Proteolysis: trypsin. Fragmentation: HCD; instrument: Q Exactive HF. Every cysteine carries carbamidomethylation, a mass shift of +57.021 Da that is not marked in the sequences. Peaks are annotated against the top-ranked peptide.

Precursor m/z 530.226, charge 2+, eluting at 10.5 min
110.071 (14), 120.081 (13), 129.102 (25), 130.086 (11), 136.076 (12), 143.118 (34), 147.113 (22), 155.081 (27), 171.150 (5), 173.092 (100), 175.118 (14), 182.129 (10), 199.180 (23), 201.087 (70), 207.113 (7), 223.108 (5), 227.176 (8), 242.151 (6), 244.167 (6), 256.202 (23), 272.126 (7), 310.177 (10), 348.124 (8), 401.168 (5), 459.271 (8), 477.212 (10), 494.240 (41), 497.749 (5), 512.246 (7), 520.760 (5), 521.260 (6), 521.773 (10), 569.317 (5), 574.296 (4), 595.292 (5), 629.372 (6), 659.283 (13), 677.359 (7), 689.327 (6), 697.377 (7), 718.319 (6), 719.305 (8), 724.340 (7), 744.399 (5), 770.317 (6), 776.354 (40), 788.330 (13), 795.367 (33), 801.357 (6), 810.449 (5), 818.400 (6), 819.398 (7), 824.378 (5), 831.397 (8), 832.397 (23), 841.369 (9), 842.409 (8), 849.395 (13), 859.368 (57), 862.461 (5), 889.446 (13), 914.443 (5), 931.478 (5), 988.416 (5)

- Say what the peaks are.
  y1-H2O+ (129.102), y1-NH3+ (130.086), immonium Y (136.076), y1+ (147.113), a2+ (173.092), b2+ (201.087), b3+ (272.126), y2+ (310.177), AEM[+15.9949] internal (348.124), b4+ (401.168), y3-H2O+ (494.240), y3+ (512.246), y4-CH4SO+ (595.292), y4+ (659.283), y5-H2O+ (770.317), y5+ (788.330), y6-CH4SO+ (795.367), y6+ (859.368), y7+ (988.416)

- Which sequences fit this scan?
  AEAEM[+15.9949]W[+15.9949]YK
Conf.: 90%

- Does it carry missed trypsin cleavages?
  Zero missed sites.

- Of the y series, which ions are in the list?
  y1, y2, y3, y4, y5, y6 and y7.

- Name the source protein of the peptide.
  Keratin 8 (LOC118316376, A0A8D2ZVV4), residues 403 to 410 (not unique: other genes encoding it, 1).

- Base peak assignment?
  The ion observed at m/z 173.092 is a2+. It represents the first 2 residues (AE), charge 1+, minus CO.